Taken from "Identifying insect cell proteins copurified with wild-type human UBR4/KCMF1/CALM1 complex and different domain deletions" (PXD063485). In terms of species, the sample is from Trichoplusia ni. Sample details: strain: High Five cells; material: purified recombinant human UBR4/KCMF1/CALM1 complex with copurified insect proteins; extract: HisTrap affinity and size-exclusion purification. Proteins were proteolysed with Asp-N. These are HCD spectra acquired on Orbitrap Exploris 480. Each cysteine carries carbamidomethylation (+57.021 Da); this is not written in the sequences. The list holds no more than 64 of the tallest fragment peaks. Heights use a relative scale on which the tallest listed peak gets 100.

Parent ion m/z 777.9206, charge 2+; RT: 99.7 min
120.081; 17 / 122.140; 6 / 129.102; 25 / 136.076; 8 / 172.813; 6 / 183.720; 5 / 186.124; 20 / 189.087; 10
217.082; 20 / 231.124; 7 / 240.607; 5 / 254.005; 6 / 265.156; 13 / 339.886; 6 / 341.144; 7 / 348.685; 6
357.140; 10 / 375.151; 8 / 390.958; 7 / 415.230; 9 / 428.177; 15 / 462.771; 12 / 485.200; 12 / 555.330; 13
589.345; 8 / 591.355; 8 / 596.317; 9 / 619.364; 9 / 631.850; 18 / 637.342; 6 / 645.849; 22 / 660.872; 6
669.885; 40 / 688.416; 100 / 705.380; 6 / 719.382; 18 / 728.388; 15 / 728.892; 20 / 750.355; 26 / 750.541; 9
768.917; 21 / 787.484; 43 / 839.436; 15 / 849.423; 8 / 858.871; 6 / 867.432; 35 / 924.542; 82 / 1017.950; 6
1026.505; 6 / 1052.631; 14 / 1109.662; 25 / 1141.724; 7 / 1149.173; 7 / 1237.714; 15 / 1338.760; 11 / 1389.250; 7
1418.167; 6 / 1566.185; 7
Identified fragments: y2 = 265.156, y5 = 591.355, y6 = 688.416, y7 = 787.484, y8 = 924.542, y8++ = 462.771, y9 = 1052.631, y10 = 1109.662, y10++ = 555.330, y12 = 1237.714, y12++ = 619.364, y13 = 1338.760, y13++ = 669.885, b2 = 217.082, b4 = 375.151, b9 = 867.432, b12++ = 596.317, b13++ = 645.849, b14++ = 719.382, y13-H2O++ = 660.872, b4-H2O = 357.140, b5-H2O = 428.177, b6-H2O = 485.200, b8-H2O = 750.355, b9-H2O = 849.423, b13-NH3++ = 637.342, a2 = 189.087, a9 = 839.436, parent-H2O++ = 768.917, GK internal = 186.124, imm(F) = 120.081
Top hit: SETGAGKHVPRAVFV [0.99]
Modified residues: none | Formula: C69H111N21O20 | Matched intensity: 74% | Neutral mass: 1553.827 Da | Stretches of unproven order: S1-E2, R11-A12